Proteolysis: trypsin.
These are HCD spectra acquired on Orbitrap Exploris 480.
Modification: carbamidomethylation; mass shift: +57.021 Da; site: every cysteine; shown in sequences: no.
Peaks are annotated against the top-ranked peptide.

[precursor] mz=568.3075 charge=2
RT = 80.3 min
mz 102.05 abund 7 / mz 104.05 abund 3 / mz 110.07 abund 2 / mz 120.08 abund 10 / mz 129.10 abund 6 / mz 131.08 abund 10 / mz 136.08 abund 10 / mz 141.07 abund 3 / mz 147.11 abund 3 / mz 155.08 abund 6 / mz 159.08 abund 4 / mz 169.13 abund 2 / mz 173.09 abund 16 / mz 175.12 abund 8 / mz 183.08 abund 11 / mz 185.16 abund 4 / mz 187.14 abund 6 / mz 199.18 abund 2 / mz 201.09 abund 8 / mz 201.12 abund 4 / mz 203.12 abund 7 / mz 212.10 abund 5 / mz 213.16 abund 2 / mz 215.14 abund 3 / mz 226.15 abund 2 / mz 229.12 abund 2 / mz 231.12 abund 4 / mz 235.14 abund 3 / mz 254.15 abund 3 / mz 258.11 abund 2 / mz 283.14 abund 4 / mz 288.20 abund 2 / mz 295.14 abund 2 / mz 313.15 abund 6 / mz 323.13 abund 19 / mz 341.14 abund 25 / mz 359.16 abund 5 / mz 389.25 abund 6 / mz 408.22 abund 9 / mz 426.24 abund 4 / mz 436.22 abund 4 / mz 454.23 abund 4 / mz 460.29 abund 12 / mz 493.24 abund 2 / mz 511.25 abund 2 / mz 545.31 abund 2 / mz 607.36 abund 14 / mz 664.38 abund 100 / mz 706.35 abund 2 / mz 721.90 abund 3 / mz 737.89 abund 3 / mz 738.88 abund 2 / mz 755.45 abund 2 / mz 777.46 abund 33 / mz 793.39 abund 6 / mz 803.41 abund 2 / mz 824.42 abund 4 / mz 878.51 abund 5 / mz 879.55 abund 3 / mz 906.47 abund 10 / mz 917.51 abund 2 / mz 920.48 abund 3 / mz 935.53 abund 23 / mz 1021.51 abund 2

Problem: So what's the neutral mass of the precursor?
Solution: 1134.600 Da. Working: subtract the proton mass 1.00728 from the m/z, then multiply by 2.

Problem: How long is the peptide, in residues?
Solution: Number of residues: 11.

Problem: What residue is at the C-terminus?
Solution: R, that is, arginine.

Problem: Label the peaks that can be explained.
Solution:
- y(1)+, 175.12
- y(2)+, 288.20
- y(3)+, 389.25
- y(4)+, 460.29
- y(5)+, 607.36
- y(6)+, 664.38
- y(7)+, 777.46
- y(8)+, 878.51
- y(9)+, 935.53
- b(2)+, 201.09
- b(3)+, 258.11
- b(4)+, 359.16
- y(9)-H2O+, 917.51
- b(2)-H2O+, 183.08
- b(4)-H2O+, 341.14
- b(5)-H2O+, 454.23
- b(6)-H2O+, 511.25
- a(1)+, 102.05
- a(2)+, 173.09
- internal GT-CO, 131.08
- internal GT-H2O, 141.07
- internal GT, 159.08
- internal TI-CO, 187.14
- internal TI, 215.14
- imm F, 120.08

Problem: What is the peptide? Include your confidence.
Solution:
1. EAGTIGFATLR: 99%

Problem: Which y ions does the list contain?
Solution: y1, y2, y3, y4, y5, y6, y7, y8 and y9.

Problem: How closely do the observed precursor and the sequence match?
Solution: Taking 568.3089 as the calculated m/z, the error equals -2.5 ppm.